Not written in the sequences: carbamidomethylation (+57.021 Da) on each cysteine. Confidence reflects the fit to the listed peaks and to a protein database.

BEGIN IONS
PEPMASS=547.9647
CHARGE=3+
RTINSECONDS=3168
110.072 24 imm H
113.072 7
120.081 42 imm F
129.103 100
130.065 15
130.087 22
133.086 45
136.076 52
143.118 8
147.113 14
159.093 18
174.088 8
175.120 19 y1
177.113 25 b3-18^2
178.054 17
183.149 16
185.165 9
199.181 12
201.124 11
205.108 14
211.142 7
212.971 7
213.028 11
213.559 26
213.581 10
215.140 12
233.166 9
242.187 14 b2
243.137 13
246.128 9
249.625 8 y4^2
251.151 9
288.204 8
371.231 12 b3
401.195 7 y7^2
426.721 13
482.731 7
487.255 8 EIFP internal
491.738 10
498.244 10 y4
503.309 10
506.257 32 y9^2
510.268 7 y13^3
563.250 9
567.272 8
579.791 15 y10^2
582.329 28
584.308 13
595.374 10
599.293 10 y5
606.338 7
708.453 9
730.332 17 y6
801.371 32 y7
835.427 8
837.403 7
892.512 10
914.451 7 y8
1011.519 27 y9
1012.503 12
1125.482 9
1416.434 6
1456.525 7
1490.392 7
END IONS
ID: LKEIFPIAMTHADR - confident, 99%
PTMs: none
Theoretical neutral mass: 1640.8708 Da
Backbone bonds with an ion: 11 of 13
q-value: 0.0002
Observed mass: 1640.872 Da
Order not shown by the fragments: H11-D13

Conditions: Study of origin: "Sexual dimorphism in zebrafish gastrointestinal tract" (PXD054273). The origin of the sample is Danio rerio. The sample: material: gastrointestinal tract. The digestion used trypsin. Tandem mass spectra were obtained on Q Exactive HF by means of HCD fragmentation.